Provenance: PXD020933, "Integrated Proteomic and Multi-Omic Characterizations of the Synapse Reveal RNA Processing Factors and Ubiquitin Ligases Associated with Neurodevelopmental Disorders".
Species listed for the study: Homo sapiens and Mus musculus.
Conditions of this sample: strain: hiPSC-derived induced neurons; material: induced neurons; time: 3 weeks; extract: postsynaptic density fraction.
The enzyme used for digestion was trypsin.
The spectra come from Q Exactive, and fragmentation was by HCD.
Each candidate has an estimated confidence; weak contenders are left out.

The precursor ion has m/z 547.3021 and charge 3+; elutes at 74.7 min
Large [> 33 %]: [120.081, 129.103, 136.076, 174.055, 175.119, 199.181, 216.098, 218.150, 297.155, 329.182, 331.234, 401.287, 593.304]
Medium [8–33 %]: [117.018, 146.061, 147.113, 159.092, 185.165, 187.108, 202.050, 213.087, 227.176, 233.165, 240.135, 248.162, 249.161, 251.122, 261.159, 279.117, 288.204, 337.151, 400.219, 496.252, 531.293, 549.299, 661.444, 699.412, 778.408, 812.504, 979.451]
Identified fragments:
m/z 175.119: y1 +R
m/z 288.204: y2 +L
m/z 401.287: y3 +L
m/z 661.444: y5 +IF
m/z 549.299: b5
m/z 979.451: b8 +PDW(+31.99)
m/z 531.293: b5-H2O
m/z 120.081: imm F
m/z 136.076: imm Y
m/z 159.092: imm W
Candidates, best first: {"KVGYTPDW(+31.99)IFLLR": "possible, 40%"}